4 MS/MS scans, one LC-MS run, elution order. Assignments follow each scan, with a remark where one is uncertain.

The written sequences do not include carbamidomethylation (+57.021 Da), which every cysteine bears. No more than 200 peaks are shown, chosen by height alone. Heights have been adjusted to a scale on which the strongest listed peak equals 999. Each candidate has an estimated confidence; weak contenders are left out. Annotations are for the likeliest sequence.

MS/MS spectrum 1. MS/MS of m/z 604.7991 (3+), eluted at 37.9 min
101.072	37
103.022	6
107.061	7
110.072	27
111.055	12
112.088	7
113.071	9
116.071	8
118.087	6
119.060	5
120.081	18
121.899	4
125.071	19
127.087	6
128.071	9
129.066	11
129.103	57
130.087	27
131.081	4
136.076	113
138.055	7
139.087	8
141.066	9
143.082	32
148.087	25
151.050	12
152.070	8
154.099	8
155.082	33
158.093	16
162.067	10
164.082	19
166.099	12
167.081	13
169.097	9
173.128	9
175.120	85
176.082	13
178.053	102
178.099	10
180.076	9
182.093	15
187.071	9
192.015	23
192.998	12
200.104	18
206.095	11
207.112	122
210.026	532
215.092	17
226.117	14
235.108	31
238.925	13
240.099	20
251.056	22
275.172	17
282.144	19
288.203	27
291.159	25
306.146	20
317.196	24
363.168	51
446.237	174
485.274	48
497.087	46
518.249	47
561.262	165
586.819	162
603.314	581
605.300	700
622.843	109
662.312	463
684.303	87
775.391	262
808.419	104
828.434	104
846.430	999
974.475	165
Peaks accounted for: no assignments
Interpretation: no confident match
Measured neutral mass: 1811.375 Da
A peptide near this m/z would explain some peaks: AYQALTDEAAR (2+), giving y1 175.120, b2 235.108, b3 363.168, y4 446.237, y5 561.262, y6 662.312, y7 775.391, y8 846.430

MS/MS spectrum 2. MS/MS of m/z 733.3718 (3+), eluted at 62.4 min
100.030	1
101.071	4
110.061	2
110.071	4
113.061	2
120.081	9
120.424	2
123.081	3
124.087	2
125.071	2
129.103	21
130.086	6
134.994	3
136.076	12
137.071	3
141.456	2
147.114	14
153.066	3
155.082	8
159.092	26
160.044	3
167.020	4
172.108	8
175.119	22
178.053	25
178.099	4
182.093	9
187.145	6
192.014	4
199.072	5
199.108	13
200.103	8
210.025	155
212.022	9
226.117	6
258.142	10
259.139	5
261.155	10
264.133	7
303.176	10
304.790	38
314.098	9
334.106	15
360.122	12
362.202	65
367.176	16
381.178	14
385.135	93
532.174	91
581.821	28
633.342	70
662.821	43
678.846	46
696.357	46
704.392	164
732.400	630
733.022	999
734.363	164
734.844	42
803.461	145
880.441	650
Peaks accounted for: no assignments
Interpretation: unidentified
Measured neutral mass: 2197.094 Da

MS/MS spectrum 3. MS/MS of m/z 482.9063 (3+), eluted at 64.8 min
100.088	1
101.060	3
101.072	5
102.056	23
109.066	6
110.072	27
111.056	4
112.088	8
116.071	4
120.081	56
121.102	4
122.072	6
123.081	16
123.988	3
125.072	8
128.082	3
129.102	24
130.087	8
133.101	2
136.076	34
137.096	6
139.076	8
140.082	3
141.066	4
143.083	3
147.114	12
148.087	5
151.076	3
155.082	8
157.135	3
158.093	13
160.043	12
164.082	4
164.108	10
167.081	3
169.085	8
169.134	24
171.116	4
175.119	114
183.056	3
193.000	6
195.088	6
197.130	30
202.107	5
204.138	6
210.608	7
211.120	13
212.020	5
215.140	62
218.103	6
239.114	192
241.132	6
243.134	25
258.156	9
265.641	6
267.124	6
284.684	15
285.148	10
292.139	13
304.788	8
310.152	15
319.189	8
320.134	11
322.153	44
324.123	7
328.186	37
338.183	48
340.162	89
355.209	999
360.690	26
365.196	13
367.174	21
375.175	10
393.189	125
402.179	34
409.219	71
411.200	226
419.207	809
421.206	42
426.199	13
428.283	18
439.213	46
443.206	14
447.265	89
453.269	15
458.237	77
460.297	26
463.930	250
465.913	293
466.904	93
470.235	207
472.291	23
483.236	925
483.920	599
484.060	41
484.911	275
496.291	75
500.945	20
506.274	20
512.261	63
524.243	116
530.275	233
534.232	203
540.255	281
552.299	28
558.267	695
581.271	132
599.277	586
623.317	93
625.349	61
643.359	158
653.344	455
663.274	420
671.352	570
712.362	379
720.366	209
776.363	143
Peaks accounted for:
| m/z | ion |
|---|---|
| 175.119 | y1 |
| 322.153 | y2 |
| 419.207 | y3 |
| 534.232 | y4 |
| 663.274 | y5 |
| 776.363 | y6 |
| 239.114 | b2 |
| 340.162 | b3 |
| 411.200 | b4 |
| 558.267 | b5 |
| 671.352 | b6 |
| 158.093 | y1-NH3 |
| 258.156 | y2-CH4SO |
| 355.209 | y3-CH4SO |
| 402.179 | y3-NH3 |
| 470.235 | y4-CH4SO |
| 599.277 | y5-CH4SO |
| 712.362 | y6-CH4SO |
| 111.056 | b2-H2O²⁺ |
| 393.189 | b4-H2O |
| 540.255 | b5-H2O |
| 653.344 | b6-H2O |
| 211.120 | a2 |
| 530.275 | a5 |
| 643.359 | a6 |
| 215.140 | internal LE-CO |
| 243.134 | internal LE |
| 292.139 | internal HTA-H2O |
| 310.152 | internal HTA |
| 102.056 | imm(E) |
| 110.072 | imm(H) |
| 112.088 | imm(R-NH3) |
| 120.081 | imm(F) |
Interpretation: THTAFLLEDPM(+15.99)R 99%
Intensity explained: 63%; Bond coverage: 10 of 11; Measured neutral mass: 1445.697 Da

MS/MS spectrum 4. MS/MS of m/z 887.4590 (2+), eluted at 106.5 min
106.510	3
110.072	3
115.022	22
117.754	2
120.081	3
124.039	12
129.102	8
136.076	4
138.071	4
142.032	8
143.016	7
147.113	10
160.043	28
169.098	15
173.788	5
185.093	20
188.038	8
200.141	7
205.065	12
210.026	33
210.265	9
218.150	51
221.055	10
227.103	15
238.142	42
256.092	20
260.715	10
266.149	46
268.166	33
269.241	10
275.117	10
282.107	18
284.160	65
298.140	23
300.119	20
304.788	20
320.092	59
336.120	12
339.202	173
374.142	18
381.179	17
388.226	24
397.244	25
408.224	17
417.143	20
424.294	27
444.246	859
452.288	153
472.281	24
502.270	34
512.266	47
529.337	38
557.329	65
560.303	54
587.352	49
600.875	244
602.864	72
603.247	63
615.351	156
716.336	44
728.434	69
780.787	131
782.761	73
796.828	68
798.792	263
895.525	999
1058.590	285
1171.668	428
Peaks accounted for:
| m/z | ion |
|---|---|
| 147.113 | y1 |
| 218.150 | y2 |
| 444.246 | y4 |
| 557.329 | y5 |
| 895.525 | y9 |
| 1058.590 | y10 |
| 1171.668 | y11 |
| 205.065 | b2 |
| 320.092 | b3 |
| 417.143 | b4 |
| 603.247 | b6 |
| 716.336 | b7 |
| 129.102 | y1-H2O |
| 200.141 | y2-H2O |
| 256.092 | b3-CH4SO |
| 169.098 | internal PA |
| 185.093 | internal PS |
| 227.103 | internal PE |
| 266.149 | internal PSV-H2O |
| 268.166 | internal PAV |
| 282.107 | internal DPS-H2O |
| 284.160 | internal PSV |
| 298.140 | internal PEA |
| 300.119 | internal DPS |
| 339.202 | internal PAVA |
| 397.244 | internal PSVL |
| 452.288 | internal PAVAI |
| 136.076 | imm(Y) |
Interpretation: GM(+15.99)DPSVLYPAVAIPEAK 99%
Intensity explained: 68%; Bond coverage: 10 of 16; Measured neutral mass: 1772.903 Da

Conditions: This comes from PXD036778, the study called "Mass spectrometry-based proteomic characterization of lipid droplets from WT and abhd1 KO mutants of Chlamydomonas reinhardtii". Sample species: Chlamydomonas reinhardtii. The sample: material: isolated lipid droplets; treatment: nitrogen starvation; genotype: abhd1-2 knockout. Proteolysis was carried out with trypsin. Analysis was carried out on Q Exactive HF.